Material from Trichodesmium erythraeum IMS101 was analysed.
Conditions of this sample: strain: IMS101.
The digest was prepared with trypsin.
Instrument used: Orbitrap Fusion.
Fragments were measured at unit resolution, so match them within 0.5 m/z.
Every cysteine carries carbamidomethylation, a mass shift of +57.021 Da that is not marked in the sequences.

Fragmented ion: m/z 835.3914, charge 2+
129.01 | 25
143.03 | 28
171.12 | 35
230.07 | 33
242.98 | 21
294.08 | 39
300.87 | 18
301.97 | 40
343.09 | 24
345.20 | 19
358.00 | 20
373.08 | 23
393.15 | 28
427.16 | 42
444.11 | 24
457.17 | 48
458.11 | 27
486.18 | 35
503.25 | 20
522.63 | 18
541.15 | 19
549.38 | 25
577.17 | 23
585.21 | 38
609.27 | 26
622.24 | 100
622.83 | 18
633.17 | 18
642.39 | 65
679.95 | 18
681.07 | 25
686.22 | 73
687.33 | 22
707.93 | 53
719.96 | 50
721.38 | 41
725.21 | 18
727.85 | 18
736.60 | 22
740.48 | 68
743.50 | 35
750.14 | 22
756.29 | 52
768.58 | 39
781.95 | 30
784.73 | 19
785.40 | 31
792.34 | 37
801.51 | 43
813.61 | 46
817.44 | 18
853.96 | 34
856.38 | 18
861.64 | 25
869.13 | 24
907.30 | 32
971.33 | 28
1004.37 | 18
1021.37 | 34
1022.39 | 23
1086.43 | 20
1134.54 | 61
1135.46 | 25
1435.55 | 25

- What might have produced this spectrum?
  VAGDELNDAVTQYM(+15.99)K
Confidence: 99%

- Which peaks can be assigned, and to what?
  294.08 = y2, 457.17 = y3, 686.22 = y5, 785.40 = y6, 856.38 = y7, 971.33 = y8, 486.18 = y8^2+, 171.12 = b2, 343.09 = b4, 129.01 = y1-18, 143.03 = a2, 444.11 = a5, 585.21 = y4 or b6, 687.33 = y5 iso1

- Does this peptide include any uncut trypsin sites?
  None.

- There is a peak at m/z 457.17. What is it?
  m/z 457.17, ion y3, the last 3 residues (YMK), charge 1+.

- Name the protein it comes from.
  Cell shape-determining protein MreB (mreB, Q116R2), residues 184 to 198.